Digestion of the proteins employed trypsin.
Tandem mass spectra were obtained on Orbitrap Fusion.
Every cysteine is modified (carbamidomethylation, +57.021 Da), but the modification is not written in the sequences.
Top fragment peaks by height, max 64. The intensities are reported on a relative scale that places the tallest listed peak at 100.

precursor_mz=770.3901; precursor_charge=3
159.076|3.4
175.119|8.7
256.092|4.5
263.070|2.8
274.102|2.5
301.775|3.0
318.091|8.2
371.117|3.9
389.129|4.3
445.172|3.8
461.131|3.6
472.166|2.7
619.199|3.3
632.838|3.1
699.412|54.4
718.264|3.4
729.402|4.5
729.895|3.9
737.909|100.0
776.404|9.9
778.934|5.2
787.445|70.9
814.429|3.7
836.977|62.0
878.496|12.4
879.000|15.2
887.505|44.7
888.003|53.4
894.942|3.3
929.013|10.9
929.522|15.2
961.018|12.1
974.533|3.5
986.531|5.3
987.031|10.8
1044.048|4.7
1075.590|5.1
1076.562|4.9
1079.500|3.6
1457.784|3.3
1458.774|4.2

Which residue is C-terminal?
R = arginine.

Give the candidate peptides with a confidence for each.
1. ASDDM(ox)TVVPLFFRDPVQISR - firm

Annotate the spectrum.
175.119 y(1)+
699.412 y(6)+
632.838 y(10)++
737.909 y(12)++
787.445 y(13)++
836.977 y(14)++
887.505 y(15)++
961.018 y(16)++
159.076 b(2)+
274.102 b(3)+
389.129 b(4)+
1457.784 y(12)-NH3+
729.402 y(12)-NH3++
778.934 y(13)-NH3++
878.496 y(15)-H2O++
929.013 y(16)-CH4SO++
256.092 b(3)-H2O+
371.117 b(4)-H2O+
472.166 b(5)-CH4SO+
619.199 b(6)-H2O+
718.264 b(7)-H2O+
263.070 int DM(ox)
318.091 int SDD
776.404 int PLFFRD
879.000 y(15)-H2O++ M+1
888.003 y(15)++ M+1
929.522 y(16)-CH4SO++ M+1

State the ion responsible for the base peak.
Ion y(12)++ is the peak at m/z 737.909: the last 12 residues (PLFFRDPVQISR), charge 2+.

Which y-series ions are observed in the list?
y1, y6, y10, y12, y13, y14, y15 and y16.

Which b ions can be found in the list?
b2, b3 and b4.

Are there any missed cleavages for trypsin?
1: after R13.